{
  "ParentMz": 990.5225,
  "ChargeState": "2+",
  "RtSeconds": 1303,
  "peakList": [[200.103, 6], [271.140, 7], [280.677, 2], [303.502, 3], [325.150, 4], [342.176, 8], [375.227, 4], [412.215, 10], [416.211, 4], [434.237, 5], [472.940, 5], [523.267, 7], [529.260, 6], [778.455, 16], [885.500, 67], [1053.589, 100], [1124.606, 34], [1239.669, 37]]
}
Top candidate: AQAAAQTVDAPAPSVQVVEK - 90%
Modifications: none
Molecular formula: C85H142N24O30
Calculated mass: 1979.0324 Da
Mass error: -1.0 ppm
Neutral mass: 1979.030 Da
Annotation: b2 200.103 | b3 271.140 | b4-17 325.150 | b4 342.176 | y3 375.227 | b6-18 523.267 | y8 885.500 | y10 1053.589 | y12 1239.669

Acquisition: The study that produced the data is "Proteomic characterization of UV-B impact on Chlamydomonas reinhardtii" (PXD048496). Sampled organism(s): Chlamydomonas reinhardtii. Sample details: material: cells, membrane-enriched pellet; treatment: control (UV-B blocked); time: 16 h; medium: High Salt Medium. The proteins had been digested by trypsin. Data acquired on Q Exactive HF.